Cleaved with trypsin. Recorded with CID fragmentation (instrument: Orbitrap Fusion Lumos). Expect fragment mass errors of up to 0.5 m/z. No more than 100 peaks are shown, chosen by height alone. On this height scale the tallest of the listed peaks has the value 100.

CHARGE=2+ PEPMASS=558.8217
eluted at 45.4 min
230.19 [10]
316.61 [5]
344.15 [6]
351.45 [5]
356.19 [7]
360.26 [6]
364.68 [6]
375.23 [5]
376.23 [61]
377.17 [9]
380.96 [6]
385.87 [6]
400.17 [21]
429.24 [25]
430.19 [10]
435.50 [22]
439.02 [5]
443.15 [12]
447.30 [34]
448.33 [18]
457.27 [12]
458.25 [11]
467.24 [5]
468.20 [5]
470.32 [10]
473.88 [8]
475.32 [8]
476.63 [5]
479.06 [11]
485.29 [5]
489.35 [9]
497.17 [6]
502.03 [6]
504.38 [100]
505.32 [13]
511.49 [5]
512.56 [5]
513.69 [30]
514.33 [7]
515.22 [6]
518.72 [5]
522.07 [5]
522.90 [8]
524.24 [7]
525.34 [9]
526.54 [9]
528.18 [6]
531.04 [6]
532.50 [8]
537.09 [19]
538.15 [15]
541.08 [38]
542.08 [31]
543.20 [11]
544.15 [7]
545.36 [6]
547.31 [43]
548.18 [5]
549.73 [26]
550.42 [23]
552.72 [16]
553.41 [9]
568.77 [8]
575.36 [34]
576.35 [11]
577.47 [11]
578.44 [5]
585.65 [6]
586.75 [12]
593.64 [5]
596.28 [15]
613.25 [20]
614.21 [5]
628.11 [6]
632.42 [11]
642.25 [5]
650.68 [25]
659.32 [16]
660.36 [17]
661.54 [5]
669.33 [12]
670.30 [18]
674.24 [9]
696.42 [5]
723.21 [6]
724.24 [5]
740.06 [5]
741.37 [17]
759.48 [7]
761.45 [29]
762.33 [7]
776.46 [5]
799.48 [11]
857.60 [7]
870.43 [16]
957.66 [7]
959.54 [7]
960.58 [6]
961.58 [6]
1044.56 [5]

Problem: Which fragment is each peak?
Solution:
376.23  y1 +K[TMT6plex]
447.30  y2 +A
504.38  y3 +G
575.36  y4 +A
761.45  y5 +W
356.19  b4
613.25  b6 +WA
670.30  b7 +G
741.37  b8 +A
429.24  y2-H2O
524.24  b5-H2O
596.28  b6-NH3
549.73  p-H2O++
377.17  y1 isotope
505.32  y3 isotope
576.35  y4 isotope
614.21  b6 isotope
762.33  y5 isotope

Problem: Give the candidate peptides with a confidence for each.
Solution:
1. AVGQWAGAK[TMT6plex]: 99%

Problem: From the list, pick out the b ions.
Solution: b4, b6, b7 and b8.

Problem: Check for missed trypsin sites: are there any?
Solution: None were missed.

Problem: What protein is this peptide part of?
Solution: GH3 domain-containing protein (GHDC, Q8N2G8), residues 409 to 417.